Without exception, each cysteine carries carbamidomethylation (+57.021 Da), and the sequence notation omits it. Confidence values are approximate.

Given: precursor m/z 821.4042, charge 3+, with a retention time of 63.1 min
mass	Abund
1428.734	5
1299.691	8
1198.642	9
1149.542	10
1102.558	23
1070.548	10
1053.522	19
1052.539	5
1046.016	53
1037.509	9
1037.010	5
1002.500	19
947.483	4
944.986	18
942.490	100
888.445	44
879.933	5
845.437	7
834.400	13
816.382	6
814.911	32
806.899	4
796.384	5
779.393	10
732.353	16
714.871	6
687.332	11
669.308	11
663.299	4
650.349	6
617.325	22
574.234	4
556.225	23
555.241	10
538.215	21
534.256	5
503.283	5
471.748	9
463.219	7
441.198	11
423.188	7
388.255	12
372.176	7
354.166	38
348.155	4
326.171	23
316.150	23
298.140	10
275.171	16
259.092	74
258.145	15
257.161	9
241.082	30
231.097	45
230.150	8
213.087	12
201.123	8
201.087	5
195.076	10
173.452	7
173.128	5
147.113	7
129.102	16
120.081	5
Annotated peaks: 942.490 -> y8 | 259.092 -> b2 | 1046.016 -> y18 2+ | 231.097 -> a2 | 888.445 -> y15 2+ | 354.166 -> b3-H2O | 814.911 -> y14 2+ | 241.082 -> b2-H2O | 1102.558 -> y19 2+ | 556.225 -> b5-H2O | 316.150 -> int(ISD) | 326.171 -> int(PLD) | 617.325 -> y5 | 1053.522 -> y9-NH3 | 1002.500 -> y17 2+ | 944.986 -> y16 2+ | 732.353 -> y6 | 129.102 -> y1-H2O | 275.171 -> y2 | 258.145 -> y2-NH3 | 388.255 -> y3 | 441.198 -> b4-H2O | 669.308 -> b6-H2O | 1149.542 -> b20-H2O 2+ | 779.393 -> y13 2+ | 1070.548 -> y9 | 555.241 -> int(PLDND) | 298.140 -> int(ISD-H2O) | 1037.509 -> y18-NH3 2+ | 471.748 -> y8 2+ | 257.161 -> y2-H2O | 1198.642 -> y10 | 201.123 -> int(IS) | 1299.691 -> y11 | 230.150 -> int(TK) | 845.437 -> y7 | 147.113 -> y1 | 463.219 -> int(SDLF) | 372.176 -> b3 | 816.382 -> b7-H2O | 714.871 -> y12 2+ | 650.349 -> y11 2+ | 879.933 -> y15-NH3 2+ | 1052.539 -> y9-H2O | 1037.010 -> y18-H2O 2+ | 173.128 -> int(IS-CO) | 1428.734 -> y12 | 201.087 -> int(AE) | 503.283 -> y4 | 120.081 -> immonium F | 574.234 -> b5 | 348.155 -> int(FAE)
Best match: EEISDLFAEETKQPLDNDIQK (very strong, 99%)
Modified residues: none
Formula: C106H168N26O41
Theoretical neutral mass: 2461.1860 Da
Matched intensity: 90%
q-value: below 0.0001
Protein: Oxidoreductase, YkgE/YkgF-like (SMUL_1318, A0AA86ALB8)
Residues: 155-175
Protein's organism: Sulfurospirillum multivorans
Observed mass: 2461.191 Da

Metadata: The study covers Sulfurospirillum multivorans and Sulfurospirillum cavolei NBRC 109482. Experimental condition: material: cells; extract: crude extract, short SDS gel cleanup. Peptides were produced with trypsin as the protease. Acquired on Orbitrap Fusion with HCD.